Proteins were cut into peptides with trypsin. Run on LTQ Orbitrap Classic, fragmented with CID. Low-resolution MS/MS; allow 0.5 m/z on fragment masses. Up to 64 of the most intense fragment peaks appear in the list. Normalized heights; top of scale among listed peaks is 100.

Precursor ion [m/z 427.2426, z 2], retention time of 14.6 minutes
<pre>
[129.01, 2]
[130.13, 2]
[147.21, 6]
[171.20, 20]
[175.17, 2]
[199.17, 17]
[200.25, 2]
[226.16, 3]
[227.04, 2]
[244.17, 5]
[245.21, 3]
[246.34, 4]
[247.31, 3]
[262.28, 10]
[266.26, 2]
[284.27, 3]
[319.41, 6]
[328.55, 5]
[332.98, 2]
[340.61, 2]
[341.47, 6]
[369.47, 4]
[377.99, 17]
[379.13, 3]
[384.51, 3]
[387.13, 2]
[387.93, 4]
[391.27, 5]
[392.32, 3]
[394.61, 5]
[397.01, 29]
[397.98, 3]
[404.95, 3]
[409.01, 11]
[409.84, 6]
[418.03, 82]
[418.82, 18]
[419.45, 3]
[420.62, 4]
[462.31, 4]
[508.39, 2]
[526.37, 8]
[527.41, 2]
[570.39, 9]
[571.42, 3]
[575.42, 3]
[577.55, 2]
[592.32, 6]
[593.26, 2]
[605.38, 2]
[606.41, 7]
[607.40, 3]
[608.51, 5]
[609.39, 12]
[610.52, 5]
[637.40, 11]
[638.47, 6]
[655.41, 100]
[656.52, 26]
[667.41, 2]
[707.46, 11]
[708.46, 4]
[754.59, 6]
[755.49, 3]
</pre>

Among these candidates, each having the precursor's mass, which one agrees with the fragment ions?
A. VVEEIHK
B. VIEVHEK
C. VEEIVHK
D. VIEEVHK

Candidate A.

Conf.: 99%
Marked peaks: 147.21 = y1; 171.20 = a2; 199.17 = b2; 266.26 = y2-H2O; 284.27 = y2; 377.99 = y6++; 418.03 = p-H2O++; 508.39 = y4-H2O; 526.37 = y4; 527.41 = y4 isotope; 570.39 = b5; 571.42 = b5 isotope; 637.40 = y5-H2O; 655.41 = y5; 656.52 = y5 isotope; 707.46 = b6; 708.46 = b6 isotope